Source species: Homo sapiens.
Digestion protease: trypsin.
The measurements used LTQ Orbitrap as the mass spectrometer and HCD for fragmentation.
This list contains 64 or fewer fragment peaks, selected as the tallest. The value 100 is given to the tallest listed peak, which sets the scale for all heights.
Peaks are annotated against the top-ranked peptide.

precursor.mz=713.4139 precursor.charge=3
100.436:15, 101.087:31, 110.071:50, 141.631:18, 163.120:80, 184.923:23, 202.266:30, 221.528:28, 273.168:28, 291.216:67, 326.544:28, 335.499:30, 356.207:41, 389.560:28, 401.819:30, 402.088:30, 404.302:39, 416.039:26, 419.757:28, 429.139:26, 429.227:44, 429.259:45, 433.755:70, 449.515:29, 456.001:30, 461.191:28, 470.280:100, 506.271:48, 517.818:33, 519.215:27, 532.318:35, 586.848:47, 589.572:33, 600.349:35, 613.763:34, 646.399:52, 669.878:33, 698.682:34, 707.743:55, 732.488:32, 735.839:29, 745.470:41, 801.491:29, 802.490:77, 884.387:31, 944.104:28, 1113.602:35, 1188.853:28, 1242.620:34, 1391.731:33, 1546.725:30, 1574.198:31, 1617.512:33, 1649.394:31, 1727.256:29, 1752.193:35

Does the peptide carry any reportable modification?
Yes, namely an iTRAQ 4-plex tag on the N-terminus, an iTRAQ 4-plex tag on K6 and an iTRAQ 4-plex tag on K16.

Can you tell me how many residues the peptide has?
Length: 16 residues.

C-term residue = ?
Lysine, K.

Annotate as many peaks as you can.
291.216	y1
404.302	y2
646.399	y4
745.470	y5
802.490	y6
470.280	y7++
801.491	y12++
273.168	b2
433.755	b6++
600.349	b9++
356.207	b3-H2O
707.743	parent-NH3+++
110.071	immonium H

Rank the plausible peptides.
{"(+144.10)-GATYGK(+144.10)PVHHGVNQLK(+144.10)": "99%"}

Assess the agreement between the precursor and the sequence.
The computed m/z is 713.4113; the error is therefore +3.6 ppm.